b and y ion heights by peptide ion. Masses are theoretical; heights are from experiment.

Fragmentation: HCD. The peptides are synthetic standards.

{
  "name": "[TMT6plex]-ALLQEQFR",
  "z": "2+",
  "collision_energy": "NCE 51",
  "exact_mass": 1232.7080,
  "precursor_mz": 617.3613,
  "mzs": [175.119, 301.207, 322.187, 414.291, 450.246, 527.375, 579.289, 655.434, 707.347, 784.477, 820.431],
  "intensities": [430, 930, 80, 1000, 80, 420, 20, 170, 10, 30, 20],
  "ann": ["y1", "b1", "y2", "b2", "y3", "b3", "y4", "b4", "y5", "b5", "y6"]
}

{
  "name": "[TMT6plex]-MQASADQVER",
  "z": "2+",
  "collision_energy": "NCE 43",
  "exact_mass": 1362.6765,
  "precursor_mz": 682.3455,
  "mzs": [175.119, 304.162, 361.211, 403.230, 489.269, 531.289, 560.306, 646.315, 647.338, 717.353, 718.376, 804.385, 833.402, 875.422, 961.461, 1003.480, 1060.529],
  "intensities": [1000, 110, 460, 80, 410, 790, 300, 60, 260, 50, 150, 70, 510, 100, 180, 70, 20],
  "ann": ["y1", "y2", "b1", "y3", "b2", "y4", "b3", "y5", "b4", "y6", "b5", "y7", "b6", "y8", "b7", "y9", "b8"]
}

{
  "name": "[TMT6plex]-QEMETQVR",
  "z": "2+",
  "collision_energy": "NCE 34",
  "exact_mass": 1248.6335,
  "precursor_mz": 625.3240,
  "mzs": [175.119, 274.187, 358.229, 487.271, 503.294, 618.312, 632.336, 747.354, 763.377, 848.402, 892.419, 976.461, 1075.529],
  "intensities": [1000, 90, 360, 410, 500, 270, 120, 700, 330, 270, 390, 680, 400],
  "ann": ["y1", "y2", "b1", "b2", "y4", "b3", "y5", "b4", "y6", "b5", "y7", "b6", "b7"]
}

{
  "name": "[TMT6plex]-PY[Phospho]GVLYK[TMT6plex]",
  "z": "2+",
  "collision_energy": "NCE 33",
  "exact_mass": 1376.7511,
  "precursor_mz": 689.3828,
  "mzs": [327.223, 376.276, 539.339, 570.253, 627.274, 652.423, 726.343, 751.492, 808.513, 839.427, 1002.490],
  "intensities": [30, 1000, 740, 220, 170, 660, 470, 140, 230, 470, 340],
  "ann": ["b1", "y1", "y2", "b2", "b3", "y3", "b4", "y4", "y5", "b5", "b6"]
}

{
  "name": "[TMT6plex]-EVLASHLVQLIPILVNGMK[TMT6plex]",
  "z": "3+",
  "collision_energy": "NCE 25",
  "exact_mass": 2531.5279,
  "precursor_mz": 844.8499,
  "mzs": [376.276, 433.750, 490.292, 507.316, 539.827, 550.839, 564.338, 603.856, 607.381, 660.398, 678.381, 716.940, 729.434, 777.449, 822.008, 878.550, 890.533, 928.085, 979.577, 985.106, 1003.617, 1078.646, 1100.670, 1213.754, 1319.788, 1326.838, 1432.873, 1454.897],
  "intensities": [50, 80, 130, 10, 170, 130, 40, 480, 20, 1000, 70, 660, 20, 80, 40, 30, 50, 20, 20, 20, 20, 30, 810, 70, 20, 30, 60, 20],
  "ann": ["y1", "b6^2", "b7^2", "y2", "b8^2", "y8^2", "y3", "b9^2", "y9^2", "b10^2", "y4", "b11^2", "b5", "y5", "b13^2", "b14^2", "y6", "b15^2", "b7", "b16^2", "y7", "b8", "y8", "y9", "b10", "y10", "b11", "y11"]
}

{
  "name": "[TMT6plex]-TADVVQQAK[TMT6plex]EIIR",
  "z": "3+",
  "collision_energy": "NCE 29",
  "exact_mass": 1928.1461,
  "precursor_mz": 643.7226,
  "mzs": [175.119, 401.287, 517.282, 616.350, 706.943, 715.419, 764.940, 799.975, 821.482, 878.024],
  "intensities": [571, 143, 714, 286, 1000, 143, 428, 143, 286, 428],
  "ann": ["y1", "y3", "b3", "b4", "y10^2", "b5", "b10^2", "y12^2", "b11^2", "b12^2"]
}

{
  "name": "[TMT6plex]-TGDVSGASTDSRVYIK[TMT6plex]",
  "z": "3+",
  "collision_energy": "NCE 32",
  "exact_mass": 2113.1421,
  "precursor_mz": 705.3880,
  "mzs": [331.218, 376.276, 454.300, 489.360, 497.816, 503.266, 555.329, 602.335, 649.369, 652.423, 682.336, 689.367, 713.399, 731.870, 746.388, 751.492, 756.915, 806.449, 813.402, 817.425, 863.962, 869.944, 892.473, 904.457, 994.625, 1005.505, 1120.532],
  "intensities": [30, 100, 10, 60, 1000, 170, 10, 40, 10, 80, 60, 30, 20, 10, 20, 60, 40, 200, 20, 40, 10, 30, 60, 20, 10, 10, 300],
  "ann": ["b1", "y1", "y5^2", "y2", "y6^2", "b3", "y7^2", "b4", "y9^2", "y3", "b12^2", "b5", "y11^2", "b13^2", "b6", "y4", "y12^2", "y13^2", "b14^2", "b7", "y14^2", "b15^2", "y15^2", "b8", "y6", "b9", "b10"]
}

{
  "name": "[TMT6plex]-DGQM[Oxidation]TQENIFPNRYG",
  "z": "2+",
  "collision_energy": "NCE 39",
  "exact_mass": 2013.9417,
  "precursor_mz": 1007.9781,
  "mzs": [239.103, 345.197, 395.204, 402.219, 509.247, 530.277, 606.299, 677.313, 753.368, 778.360, 866.452, 980.495, 1035.461, 1109.537, 1149.504, 1237.596, 1262.588, 1338.644],
  "intensities": [40, 1000, 160, 430, 80, 650, 720, 60, 330, 50, 130, 270, 40, 80, 80, 350, 40, 170],
  "ann": ["y2", "b1", "y3", "b2", "y4", "b3", "y5", "b4", "y6", "b5", "y7", "y8", "b7", "y9", "b8", "y10", "b9", "y11"]
}